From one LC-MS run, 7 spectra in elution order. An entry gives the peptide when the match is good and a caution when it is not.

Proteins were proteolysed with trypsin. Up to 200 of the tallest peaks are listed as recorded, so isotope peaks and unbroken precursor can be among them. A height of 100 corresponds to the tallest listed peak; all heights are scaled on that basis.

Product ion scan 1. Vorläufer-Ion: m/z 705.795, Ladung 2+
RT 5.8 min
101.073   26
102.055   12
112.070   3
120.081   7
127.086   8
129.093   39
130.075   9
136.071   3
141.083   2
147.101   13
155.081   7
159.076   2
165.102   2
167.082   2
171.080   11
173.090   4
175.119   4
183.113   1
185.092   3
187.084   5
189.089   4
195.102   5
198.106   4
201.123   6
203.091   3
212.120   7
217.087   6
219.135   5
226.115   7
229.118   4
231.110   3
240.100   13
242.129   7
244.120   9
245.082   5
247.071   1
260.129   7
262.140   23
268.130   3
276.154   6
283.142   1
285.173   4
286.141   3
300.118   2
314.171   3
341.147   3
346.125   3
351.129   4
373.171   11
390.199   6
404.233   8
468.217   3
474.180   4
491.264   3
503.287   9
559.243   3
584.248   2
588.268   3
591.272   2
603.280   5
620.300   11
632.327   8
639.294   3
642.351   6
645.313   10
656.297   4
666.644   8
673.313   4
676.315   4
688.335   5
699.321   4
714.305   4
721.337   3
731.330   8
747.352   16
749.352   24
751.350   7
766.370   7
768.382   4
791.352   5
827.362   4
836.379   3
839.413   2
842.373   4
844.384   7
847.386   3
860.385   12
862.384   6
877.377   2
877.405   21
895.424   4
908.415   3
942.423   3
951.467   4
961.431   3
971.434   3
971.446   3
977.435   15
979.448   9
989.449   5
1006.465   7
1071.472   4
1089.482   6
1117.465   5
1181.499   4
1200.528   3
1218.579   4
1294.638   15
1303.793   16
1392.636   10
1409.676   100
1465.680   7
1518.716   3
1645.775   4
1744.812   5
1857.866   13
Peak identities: 262.140 -> y2, 102.055 -> imm(E), 844.384 -> y8-18, 862.384 -> y8, 201.123 -> a2, 791.352 -> y7, 1117.465 -> y11-64, 229.118 -> b2, 676.315 -> y6, 268.130 -> b3-18, 286.141 -> b3
Match: VEGM[Oxidation]DADAEVDDK isolated at M+1 (toss-up, 45%) / another sequence or form (toss-up, 55%)

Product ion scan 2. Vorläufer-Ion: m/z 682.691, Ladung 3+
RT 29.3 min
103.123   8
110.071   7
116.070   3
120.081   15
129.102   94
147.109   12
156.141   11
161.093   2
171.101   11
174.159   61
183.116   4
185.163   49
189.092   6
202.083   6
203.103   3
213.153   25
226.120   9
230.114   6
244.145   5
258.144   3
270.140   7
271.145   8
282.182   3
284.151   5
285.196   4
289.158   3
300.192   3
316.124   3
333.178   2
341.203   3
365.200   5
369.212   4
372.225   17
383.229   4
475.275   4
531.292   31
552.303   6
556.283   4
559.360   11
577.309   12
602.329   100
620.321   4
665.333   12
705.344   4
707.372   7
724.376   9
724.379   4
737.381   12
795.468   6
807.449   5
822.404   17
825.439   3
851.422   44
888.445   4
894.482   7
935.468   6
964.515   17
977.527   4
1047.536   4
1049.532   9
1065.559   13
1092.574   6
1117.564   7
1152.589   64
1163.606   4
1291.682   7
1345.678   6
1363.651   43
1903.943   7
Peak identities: 602.329 -> y5-18, 129.102 -> y1-18, 822.404 -> y7, 372.225 -> y3, 120.081 -> imm(F), 577.309 -> b5, 1049.532 -> y9, 894.482 -> b8, 707.372 -> y6, 110.071 -> imm(H), 977.527 -> b9-18, 724.379 -> b6, 289.158 -> b5^2, 258.144 -> y2-17
Match: KPDVHFVATNIDSTFPQK isolated at M+2 (very likely, 90%)
Calculated mass: 2043.0425 Da; Intensity explained: 33%; Residues the ladder does not order: K1-H5, V7-A8, N10-I11, S13-F15, P16-K18

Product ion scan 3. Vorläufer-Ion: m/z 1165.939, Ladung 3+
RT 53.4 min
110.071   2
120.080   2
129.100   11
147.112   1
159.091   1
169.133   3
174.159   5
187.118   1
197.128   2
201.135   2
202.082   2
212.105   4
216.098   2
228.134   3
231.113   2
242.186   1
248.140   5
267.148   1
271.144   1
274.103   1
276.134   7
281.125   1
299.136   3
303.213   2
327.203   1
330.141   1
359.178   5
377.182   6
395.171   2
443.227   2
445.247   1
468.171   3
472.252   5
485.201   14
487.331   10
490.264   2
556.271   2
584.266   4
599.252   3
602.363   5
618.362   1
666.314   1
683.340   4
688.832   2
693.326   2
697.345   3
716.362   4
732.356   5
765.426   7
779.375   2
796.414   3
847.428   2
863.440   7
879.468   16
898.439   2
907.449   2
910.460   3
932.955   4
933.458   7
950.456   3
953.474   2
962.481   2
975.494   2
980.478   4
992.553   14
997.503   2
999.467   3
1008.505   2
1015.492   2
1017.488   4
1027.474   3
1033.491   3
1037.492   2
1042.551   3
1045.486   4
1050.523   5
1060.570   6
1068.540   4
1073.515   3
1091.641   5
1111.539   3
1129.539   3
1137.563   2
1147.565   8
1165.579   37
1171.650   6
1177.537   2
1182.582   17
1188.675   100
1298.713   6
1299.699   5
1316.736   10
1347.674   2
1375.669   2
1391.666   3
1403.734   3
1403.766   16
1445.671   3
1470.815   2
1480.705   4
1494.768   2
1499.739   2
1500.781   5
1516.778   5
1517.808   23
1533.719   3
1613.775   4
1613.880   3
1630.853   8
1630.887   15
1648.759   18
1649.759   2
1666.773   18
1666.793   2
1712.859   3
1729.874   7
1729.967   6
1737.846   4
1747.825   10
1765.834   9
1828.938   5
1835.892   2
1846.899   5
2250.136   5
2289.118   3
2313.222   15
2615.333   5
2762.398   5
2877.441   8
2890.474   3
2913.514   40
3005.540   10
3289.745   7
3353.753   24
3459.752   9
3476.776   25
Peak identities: 1188.675 -> y10, 1517.808 -> y13, 1666.773 -> b15, 1648.759 -> b15-18, 1182.582 -> b10, 879.468 -> y7, 1403.766 -> y12, 1630.887 -> y14, 2313.222 -> y21, 992.553 -> y8, 485.201 -> int PNSAD, 487.331 -> y4, 1747.825 -> b16-18, 3005.540 -> y27, 1316.736 -> y11, 1765.834 -> b16, 2877.441 -> y26, 765.426 -> y6, 276.134 -> b2, 863.440 -> b7-17, 933.458 -> b17^2+i, 1729.967 -> y15, 1171.650 -> y10-17, 377.182 -> b3, 1298.713 -> y11-18, 1500.781 -> y13-17, 1846.899 -> b17-18, 1299.699 -> y11-17, 2615.333 -> y24, 248.140 -> a2, 2762.398 -> y25, 602.363 -> y5, 1050.523 -> b9-18, 472.252 -> b4-18, 1068.540 -> b9, 1737.846 -> a16, 716.362 -> b6-17, 932.955 -> b17^2, 212.105 -> int NP, 1480.705 -> b13, 584.266 -> int PNSADV, 1613.880 -> y14-17, 697.345 -> b12^2, 2289.118 -> b21-18, 950.456 -> b8-17, 169.133 -> int PV-28, 1533.719 -> b14-18, 299.136 -> int PNS, 228.134 -> int LN, 1042.551 -> y19-18^2, 120.080 -> imm(F), 1375.669 -> b12-18, 303.213 -> y2, 1494.768 -> y27-17^2, 1649.759 -> b15-18+i, 197.128 -> int PV, 490.264 -> b4, 216.098 -> int TN, 688.832 -> b12-17^2, 443.227 -> int LNSQ, 202.082 -> int NS, 330.141 -> int NSQ, 327.203 -> int VLN, 281.125 -> int PNS-18, 147.112 -> y1, 618.362 -> b5, 242.186 -> int LK, 274.103 -> int SAD
Match: QFTLKDFSTNPNSADVVLNSQPVLNYDALRK isolated at M+1 (near certain, 99%)
Calculated mass: 3493.7841 Da; Intensity explained: 60%; Residues the ladder does not order: Q1-F2, S8-T9, P11-N12, A14-D15, P22-V23, A28-L29

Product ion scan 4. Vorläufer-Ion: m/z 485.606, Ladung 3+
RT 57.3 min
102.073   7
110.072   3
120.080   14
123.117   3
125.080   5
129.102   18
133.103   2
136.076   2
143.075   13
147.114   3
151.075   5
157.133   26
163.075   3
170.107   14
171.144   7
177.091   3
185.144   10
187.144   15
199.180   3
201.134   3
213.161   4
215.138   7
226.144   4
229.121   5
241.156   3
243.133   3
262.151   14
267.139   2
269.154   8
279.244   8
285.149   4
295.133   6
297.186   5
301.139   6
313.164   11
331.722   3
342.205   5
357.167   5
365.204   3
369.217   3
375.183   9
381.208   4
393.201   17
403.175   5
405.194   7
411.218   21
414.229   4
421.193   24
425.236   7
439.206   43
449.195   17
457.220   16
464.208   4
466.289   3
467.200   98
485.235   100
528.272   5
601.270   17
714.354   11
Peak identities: 157.133 -> a2, 601.270 -> y5, 262.151 -> y2, 714.354 -> y6, 301.139 -> y5^2, 528.272 -> y9^2, 464.208 -> y4, 110.072 -> imm(H)
Match: ALTLLDLIHSDSR isolated at M+1 (likely, 80%) / another sequence or form (long shot, 20%)

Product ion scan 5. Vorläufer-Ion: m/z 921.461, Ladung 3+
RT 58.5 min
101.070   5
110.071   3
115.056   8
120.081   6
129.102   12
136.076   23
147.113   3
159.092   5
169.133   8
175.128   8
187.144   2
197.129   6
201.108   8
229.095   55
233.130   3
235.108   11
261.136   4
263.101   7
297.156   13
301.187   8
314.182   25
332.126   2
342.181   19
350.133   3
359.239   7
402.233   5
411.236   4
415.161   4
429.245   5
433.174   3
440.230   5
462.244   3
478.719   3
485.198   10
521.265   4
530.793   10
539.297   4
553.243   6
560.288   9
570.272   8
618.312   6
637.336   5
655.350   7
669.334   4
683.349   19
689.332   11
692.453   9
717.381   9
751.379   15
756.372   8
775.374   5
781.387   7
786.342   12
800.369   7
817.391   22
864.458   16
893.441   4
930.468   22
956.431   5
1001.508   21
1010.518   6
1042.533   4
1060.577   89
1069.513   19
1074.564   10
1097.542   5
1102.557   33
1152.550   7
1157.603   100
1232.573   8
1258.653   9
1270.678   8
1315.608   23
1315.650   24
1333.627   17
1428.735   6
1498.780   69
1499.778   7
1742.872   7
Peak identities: 1102.557 -> y10, 1315.650 -> y13, 1315.608 -> b11-18, 136.076 -> imm(Y), 817.391 -> y7, 930.468 -> y8, 1001.508 -> y9, 1069.513 -> b9, 1333.627 -> b11, 129.102 -> y1-18, 689.332 -> y6, 560.288 -> b4, 1258.653 -> y12, 1232.573 -> b10, 301.187 -> y3, 800.369 -> y7-17, 1742.872 -> b16-18, 1428.735 -> y14, 956.431 -> b8, 159.092 -> imm(W), 429.245 -> y4, 101.070 -> imm(Q), 411.236 -> y4-18, 233.130 -> a2, 147.113 -> y1, 478.719 -> b8^2, 110.071 -> imm(H)
Match: YPWLSHGDLYTLGGVTAIQEMQGPK isolated at M+1 (near certain, 99%)
Calculated mass: 2760.3581 Da; Intensity explained: 32%; Residues the ladder does not order: Y1-L4, S5-D8, G14-V15, E20-M21, G23-P24

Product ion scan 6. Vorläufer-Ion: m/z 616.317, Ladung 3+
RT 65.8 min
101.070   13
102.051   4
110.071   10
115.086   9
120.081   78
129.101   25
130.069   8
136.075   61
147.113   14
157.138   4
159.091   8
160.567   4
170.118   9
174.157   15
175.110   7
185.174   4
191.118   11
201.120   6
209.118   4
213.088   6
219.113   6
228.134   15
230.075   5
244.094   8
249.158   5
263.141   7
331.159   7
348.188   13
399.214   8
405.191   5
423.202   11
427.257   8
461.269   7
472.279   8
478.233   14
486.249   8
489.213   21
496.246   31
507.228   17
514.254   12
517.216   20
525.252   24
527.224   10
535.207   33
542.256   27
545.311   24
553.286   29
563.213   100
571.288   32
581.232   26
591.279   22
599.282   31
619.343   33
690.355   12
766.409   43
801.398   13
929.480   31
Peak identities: 120.081 -> imm(F), 136.075 -> imm(Y), 766.409 -> y7, 619.343 -> y6, 929.480 -> y8, 129.101 -> y1-18, 591.279 -> b6, 147.113 -> y1, 101.070 -> imm(Q), 348.188 -> y3, 690.355 -> b7, 191.118 -> a2, 461.269 -> y4, 331.159 -> y3-17, 219.113 -> b2
Match: FAGSEVVQVYFSALNSK isolated at M+1 (near certain, 98%)
Calculated mass: 1844.9309 Da; Intensity explained: 37%; Residues the ladder does not order: F1-A2, G3-V6, Q8-V9, S12-A13, N15-S16

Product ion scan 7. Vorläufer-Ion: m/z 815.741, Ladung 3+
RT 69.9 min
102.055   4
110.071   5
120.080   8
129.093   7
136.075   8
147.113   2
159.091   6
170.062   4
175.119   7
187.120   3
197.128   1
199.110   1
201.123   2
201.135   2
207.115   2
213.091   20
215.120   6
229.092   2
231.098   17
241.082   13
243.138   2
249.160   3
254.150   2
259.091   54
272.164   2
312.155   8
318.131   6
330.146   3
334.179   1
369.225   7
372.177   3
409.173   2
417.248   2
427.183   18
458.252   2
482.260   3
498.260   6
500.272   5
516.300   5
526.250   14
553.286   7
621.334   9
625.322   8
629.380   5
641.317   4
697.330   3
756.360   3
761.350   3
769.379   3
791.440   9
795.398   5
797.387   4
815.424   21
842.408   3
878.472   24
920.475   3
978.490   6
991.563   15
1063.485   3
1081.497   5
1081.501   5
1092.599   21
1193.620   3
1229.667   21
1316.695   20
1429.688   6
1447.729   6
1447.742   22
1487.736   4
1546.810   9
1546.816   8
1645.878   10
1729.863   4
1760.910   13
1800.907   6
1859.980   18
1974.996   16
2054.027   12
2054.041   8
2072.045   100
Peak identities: 2072.045 -> y19, 259.091 -> b2, 878.472 -> y8, 1447.742 -> y13, 1092.599 -> y10, 1229.667 -> y11, 1316.695 -> y12, 427.183 -> int PDVD, 1859.980 -> y17, 231.098 -> a2, 1974.996 -> y18, 991.563 -> y9, 526.250 -> int PDVDV, 1760.910 -> y16, 241.082 -> b2-18, 1645.878 -> y15, 621.334 -> y5, 791.440 -> y7, 1546.810 -> y14, 120.080 -> imm(F), 2054.041 -> y19-18, 625.322 -> int PDVDVV, 312.155 -> int PDV, 175.119 -> y1, 978.490 -> b9-18, 110.071 -> imm(H), 102.055 -> a1, 372.177 -> b3, 201.123 -> int IS, 417.248 -> y3
Match: EEIPDVDVVMSHTISGIGFIER isolated at M+2 (very likely, 90%)
Calculated mass: 2442.2101 Da; Intensity explained: 67%; Residues the ladder does not order: G16-I17, G18-F19, I20-E21